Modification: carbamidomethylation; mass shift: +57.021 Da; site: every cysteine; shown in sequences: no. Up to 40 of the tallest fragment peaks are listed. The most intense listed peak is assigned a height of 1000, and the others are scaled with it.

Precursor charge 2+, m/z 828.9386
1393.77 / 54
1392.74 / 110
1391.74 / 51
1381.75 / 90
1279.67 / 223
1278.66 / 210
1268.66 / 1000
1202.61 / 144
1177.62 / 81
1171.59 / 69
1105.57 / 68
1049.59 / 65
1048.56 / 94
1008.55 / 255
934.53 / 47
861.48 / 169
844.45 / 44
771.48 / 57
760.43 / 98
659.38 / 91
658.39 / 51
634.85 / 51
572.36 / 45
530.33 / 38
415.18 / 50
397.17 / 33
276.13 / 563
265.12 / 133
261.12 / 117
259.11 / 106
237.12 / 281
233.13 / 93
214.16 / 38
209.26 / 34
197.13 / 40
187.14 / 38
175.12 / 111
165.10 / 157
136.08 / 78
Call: FQIPYFTTSGIQVR, probability 99%
Formula: C78H117N19O21; Intensity explained: 59%; Cleavages seen: 9 of 13; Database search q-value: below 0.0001; Protein: AP-1 complex subunit mu-1-I (APM1, Q00776); Protein's organism: Saccharomyces cerevisiae
Peak assignments:
m/z 136.08: imm(Y)
m/z 175.12: y(1)
m/z 233.13: int. PY-28
m/z 259.11: b(2)-17
m/z 261.12: int. PY
m/z 276.13: b(2)
m/z 572.36: y(5)
m/z 634.85: y(11)(2+)
m/z 659.38: y(6)
m/z 760.43: y(7)
m/z 844.45: y(8)-17
m/z 861.48: y(8)
m/z 1008.55: y(9)
m/z 1171.59: y(10)
m/z 1268.66: y(11)
m/z 1381.75: y(12)

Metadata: Organism(s): Saccharomyces cerevisiae. Recorded for this sample: method: Orbitrap Fusion Lumos, C-terminal FLAG tag dataset. The peptides come from proteins digested with trypsin.